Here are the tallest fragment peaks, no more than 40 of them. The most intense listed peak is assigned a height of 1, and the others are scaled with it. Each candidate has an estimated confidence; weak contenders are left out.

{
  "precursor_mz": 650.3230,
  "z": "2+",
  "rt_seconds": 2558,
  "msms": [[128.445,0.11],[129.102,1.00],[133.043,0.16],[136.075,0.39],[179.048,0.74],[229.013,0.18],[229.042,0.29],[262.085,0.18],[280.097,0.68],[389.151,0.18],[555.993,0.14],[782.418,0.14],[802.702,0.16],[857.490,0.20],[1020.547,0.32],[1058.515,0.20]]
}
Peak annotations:
y1 +C[Carbamidomethyl] 179.048
y2 +T 280.097
b7 857.490
b8 +Y 1020.547
y2-H2O 262.085
int(IDC[Carbamidomethyl]) 389.151
immonium C(cam) 133.043
immonium Y 136.075
Candidate: KKVIDC[Carbamidomethyl]LYTC[Carbamidomethyl]
Est. probability: 90%
Lower-ranked matches: none found
Modifications: carbamidomethylation on C6 and carbamidomethylation on C10
Molecular formula: C56H94N14O17S2
Calculated mass: 1298.6363 Da
Bond coverage: 3 of 9
Protein's organism: Homo sapiens
Precursor neutral mass: 1298.631 Da

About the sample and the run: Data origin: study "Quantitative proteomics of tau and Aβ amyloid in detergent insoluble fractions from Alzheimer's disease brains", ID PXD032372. The sample under study is from Homo sapiens. Sample details: material: frontal cortex; clinical group: Alzheimer's disease. Cleaved with Lys-N. The mass spectrometer used was Orbitrap Eclipse, with HCD as the fragmentation method.